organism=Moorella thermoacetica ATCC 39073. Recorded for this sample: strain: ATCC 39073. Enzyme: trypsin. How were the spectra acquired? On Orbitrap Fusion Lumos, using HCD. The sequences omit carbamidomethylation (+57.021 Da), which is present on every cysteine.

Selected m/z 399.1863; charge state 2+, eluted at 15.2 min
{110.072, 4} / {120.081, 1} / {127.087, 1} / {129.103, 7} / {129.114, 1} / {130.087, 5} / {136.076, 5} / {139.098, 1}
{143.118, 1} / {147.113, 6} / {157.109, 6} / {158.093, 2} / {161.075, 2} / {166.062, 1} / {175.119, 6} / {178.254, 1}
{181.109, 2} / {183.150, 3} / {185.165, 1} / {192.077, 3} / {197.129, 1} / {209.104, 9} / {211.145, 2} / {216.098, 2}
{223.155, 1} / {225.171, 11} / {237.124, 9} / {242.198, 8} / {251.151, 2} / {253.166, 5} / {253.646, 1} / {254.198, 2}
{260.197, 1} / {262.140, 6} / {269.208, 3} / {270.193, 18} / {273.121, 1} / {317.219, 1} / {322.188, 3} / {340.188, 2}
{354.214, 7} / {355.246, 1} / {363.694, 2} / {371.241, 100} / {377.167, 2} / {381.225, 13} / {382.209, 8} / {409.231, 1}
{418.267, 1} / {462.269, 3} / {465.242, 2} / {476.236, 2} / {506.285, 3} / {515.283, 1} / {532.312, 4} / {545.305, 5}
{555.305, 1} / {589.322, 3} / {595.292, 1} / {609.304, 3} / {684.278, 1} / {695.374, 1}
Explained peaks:
y_1 +R: 175.119
y_4 +SSL: 462.269
y_5 +M(ox): 609.304
y_1-H2O: 157.109
y_1-NH3: 158.093
y_2-H2O: 270.193
y_5-CH4SO: 545.305
a_2: 161.075
Imm-R: 129.114
Proposed sequence: GMM(ox)SSLR
Certainty: 90%
Other possibilities: none close
Mods: oxidation on M3 | Chemical formula: C30H56N10O11S2 | Calculated monoisotopic mass: 796.3571 Da | Mass error: +1.1 ppm | Bond coverage: 3 of 6 | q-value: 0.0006 | Neutral mass: 796.358 Da
Likely co-fragmented peptide: TYNTGIK, 2+, precursor 398.71. Ions: y_1 147.113, y_2 260.197, y_3 317.219, y_4 418.267, y_5 532.312, y_6 695.374